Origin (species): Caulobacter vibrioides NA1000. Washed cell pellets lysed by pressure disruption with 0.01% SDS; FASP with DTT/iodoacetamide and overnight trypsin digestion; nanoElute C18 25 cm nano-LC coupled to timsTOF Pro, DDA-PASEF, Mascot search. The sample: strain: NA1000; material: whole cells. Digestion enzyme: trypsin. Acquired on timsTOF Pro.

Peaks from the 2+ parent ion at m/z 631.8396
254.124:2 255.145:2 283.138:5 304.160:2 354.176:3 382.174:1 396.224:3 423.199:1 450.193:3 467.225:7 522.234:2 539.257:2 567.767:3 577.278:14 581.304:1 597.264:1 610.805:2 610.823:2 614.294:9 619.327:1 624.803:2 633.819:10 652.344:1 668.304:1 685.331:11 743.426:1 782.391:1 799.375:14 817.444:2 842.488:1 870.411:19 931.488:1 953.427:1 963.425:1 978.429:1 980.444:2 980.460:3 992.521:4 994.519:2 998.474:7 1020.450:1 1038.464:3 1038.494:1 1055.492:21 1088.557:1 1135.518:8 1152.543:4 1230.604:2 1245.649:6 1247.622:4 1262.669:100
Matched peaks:
1262.67 prec+
992.52 y8+
254.12 b2-NH3+
743.43 b6+
1088.56 b9+
842.49 b7+
619.33 y5+
782.39 y6+
Best match: NRPLYVVMDR [0.90]
Error: +3.6 ppm; Matched intensity: 37%; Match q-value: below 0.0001; From protein: Polyprenyl-phosphate beta-D-glucosyltransferase (CCNA_02983, A0A0H3CC09); Protein positions: 316-325; Observed mass: 1261.665 Da; Order not shown by the fragments: N1-R2, P3-L4, M8-D9